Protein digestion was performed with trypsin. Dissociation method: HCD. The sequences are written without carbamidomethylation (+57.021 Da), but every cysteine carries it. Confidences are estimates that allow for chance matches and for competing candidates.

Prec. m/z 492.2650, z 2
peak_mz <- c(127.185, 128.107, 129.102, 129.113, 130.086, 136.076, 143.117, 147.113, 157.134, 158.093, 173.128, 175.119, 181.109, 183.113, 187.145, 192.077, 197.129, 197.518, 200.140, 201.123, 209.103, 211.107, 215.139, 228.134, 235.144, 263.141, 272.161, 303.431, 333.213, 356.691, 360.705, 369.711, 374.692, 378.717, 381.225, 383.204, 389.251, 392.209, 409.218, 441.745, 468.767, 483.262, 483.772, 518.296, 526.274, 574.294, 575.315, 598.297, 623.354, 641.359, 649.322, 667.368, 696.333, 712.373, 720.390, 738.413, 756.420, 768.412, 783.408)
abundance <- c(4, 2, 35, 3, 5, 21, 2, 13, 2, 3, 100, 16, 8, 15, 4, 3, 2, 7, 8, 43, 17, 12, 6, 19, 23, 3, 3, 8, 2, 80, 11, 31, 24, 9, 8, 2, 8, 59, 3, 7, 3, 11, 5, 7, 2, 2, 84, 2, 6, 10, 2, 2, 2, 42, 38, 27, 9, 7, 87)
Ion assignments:
- Imm-R, 129.113
- y1-NH3, 158.093
- a2, 173.128
- y1, 175.119
- internal AH-CO, 181.109
- b2-H2O, 183.113
- internal TL-CO, 187.145
- internal TL-H2O, 197.129
- b2, 201.123
- internal AH, 209.103
- internal TL, 215.139
- b3, 272.161
- y6²⁺, 356.691
- a4, 381.225
- y7-H2O²⁺, 383.204
- y3, 389.251
- y7²⁺, 392.209
- b4, 409.218
- y8²⁺, 441.745
- prec-H2O²⁺, 483.262
- y4, 518.296
- y5, 575.315
- b7, 696.333
- y6, 712.373
- y7, 783.408
Best hit: TVAHGETLR
Match confidence: 99%
Close rivals: none
Mods: none
Chemical formula: C41H70N14O14
Monoisotopic mass: 982.5196 Da
Precursor error: -4.2 ppm
Explained intensity: 63%
Bonds covered: 8 of 8
Observed mass: 982.515 Da
Residues the ladder does not order: none